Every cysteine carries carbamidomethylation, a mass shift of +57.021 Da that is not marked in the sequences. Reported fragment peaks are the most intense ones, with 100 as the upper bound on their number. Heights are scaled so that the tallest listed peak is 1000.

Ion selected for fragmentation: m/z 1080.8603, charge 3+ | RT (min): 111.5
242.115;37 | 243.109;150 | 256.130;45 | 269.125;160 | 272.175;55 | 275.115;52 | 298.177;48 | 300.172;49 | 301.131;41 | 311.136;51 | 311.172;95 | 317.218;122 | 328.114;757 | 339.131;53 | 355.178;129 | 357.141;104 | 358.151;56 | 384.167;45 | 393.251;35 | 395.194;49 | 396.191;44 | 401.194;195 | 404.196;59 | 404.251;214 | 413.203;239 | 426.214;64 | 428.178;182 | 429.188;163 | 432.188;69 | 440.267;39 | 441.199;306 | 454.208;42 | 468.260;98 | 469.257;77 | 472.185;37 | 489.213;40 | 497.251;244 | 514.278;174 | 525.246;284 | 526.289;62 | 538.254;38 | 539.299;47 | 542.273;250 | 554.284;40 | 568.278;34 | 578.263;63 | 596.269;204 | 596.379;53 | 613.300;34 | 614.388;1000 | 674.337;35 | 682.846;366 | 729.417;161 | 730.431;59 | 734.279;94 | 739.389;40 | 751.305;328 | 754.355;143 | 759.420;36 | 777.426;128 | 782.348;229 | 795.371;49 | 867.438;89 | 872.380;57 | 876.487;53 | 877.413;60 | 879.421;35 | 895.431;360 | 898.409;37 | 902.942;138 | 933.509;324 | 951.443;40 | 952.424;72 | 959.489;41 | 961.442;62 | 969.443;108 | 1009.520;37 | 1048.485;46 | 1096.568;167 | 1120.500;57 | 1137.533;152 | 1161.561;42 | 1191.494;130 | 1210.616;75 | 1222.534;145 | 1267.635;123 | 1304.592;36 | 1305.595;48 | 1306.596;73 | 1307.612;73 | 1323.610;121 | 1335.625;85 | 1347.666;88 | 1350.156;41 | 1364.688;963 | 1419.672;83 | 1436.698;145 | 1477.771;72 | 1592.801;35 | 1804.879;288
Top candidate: AGNWLPGSDAPAWLPDDLPGNYGFDPLSLGK
Match confidence: confident
Modified residues: none
Molecular formula: C150H214N36O45
Mass error: +0.8 ppm
Matched intensity: 71%
Measured neutral mass: 3239.559 Da
Order not fixed by the main ion series: A1-N3, P6-D9, P11-A12, P15-D16, P26-L27, L29-K31
Fragment matches: {"242.12": "int PGS", "243.11": "b3", "269.13": "int PGN", "272.18": "int WL-CO", "298.18": "int PLS", "300.17": "int WL", "301.13": "int NW", "317.22": "y3", "328.11": "int PDD", "355.18": "int PAW", "357.14": "int PGSD", "358.15": "int GNW", "401.19": "a4", "404.25": "y4", "413.20": "int DPLS", "426.21": "int APAW", "428.18": "int PGSDA", "429.19": "b4", "432.19": "int PGNY", "441.20": "int LPDD", "468.26": "int PAWL", "489.21": "int PGNYG", "514.28": "a5", "525.25": "b5-NH3", "538.25": "int PDDLP", "542.27": "b5", "596.38": "y6-H2O", "614.39": "y6", "674.34": "y13-NH3++", "682.85": "y13++", "729.42": "y7", "739.39": "y14++", "876.49": "y8", "898.41": "b9", "902.94": "y17++", "933.51": "y9", "951.44": "b10-H2O", "952.42": "b10-NH3", "959.49": "y18++", "969.44": "b10", "1048.49": "b11-H2O", "1096.57": "y10", "1120.50": "b12-NH3", "1137.53": "b12", "1210.62": "y11", "1267.64": "y12", "1305.60": "b13-H2O", "1306.60": "b13-NH3", "1323.61": "b13", "1347.67": "y13-NH3", "1350.16": "y26++", "1364.69": "y13", "1419.67": "b14-NH3", "1436.70": "b14", "1477.77": "y14", "1592.80": "y15", "1804.88": "y17"}

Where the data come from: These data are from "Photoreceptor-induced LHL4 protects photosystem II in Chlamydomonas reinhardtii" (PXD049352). Material from Chlamydomonas reinhardtii was analysed. Mildly lysed cells crosslinked with DMTMM, thylakoids purified and separated by BN-PAGE; LHL4 bands excised, re-crosslinked, in-gel digested; 180 min LC gradient, Orbitrap Exploris 480, stepped HCD, charge 3-8. Digestion was done with trypsin. Instrument of acquisition: Orbitrap Exploris 480.